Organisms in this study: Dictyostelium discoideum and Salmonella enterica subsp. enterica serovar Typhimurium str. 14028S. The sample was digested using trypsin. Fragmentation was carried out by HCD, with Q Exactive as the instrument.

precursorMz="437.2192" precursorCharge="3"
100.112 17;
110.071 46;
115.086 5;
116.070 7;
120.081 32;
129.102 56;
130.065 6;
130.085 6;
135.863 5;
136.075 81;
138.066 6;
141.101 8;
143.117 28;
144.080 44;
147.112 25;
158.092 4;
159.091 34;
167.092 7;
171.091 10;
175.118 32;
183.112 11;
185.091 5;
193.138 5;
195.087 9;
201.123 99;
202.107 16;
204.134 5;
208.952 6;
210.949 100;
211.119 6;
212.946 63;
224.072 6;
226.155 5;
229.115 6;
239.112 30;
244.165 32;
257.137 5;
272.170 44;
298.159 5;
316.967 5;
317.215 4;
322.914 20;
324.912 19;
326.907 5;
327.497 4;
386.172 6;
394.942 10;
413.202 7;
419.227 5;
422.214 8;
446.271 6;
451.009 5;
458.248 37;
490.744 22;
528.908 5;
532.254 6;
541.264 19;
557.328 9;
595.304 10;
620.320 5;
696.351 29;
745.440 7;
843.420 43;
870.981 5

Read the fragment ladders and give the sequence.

Precursor (3+) at m/z 437.2192: neutral mass 1308.636 Da.

Stepping through the y ions from the C-terminus, beginning from water plus a proton (19.018):
y1 175.118: +156.100 = R
y2 272.170: +97.052 = P
y3 458.248: +186.078 = W
y4 595.304: +137.056 = H
y5 696.351: +101.047 = T
y6 843.420: +147.069 = F
Step from the last y ion to MH+: 466.22 = residues not identified by this step

Together the steps give <466.22>FTHWPR, with each open stretch written as its mass.

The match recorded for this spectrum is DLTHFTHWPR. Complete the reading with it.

466.22 Da is DLTH, whose residues add up to 466.218.
The whole peptide comes to 1308.636 Da, against 1308.636 measured.

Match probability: 99%
Peaks accounted for:
- y1 +R, 175.118
- y2 +P, 272.170
- y3 +W, 458.248
- y4 +H, 595.304
- y4²⁺, 298.159
- y5 +T, 696.351
- y6 +F, 843.420
- y6²⁺, 422.214
- y7²⁺ +H, 490.744
- y7³⁺, 327.497
- y8²⁺ +T, 541.264
- b2 +DL, 229.115
- y1-NH3, 158.092
- y6-H2O²⁺, 413.202
- y8-H2O²⁺, 532.254
- a2, 201.123
- H immonium, 110.071
- F immonium, 120.081
- W immonium, 159.091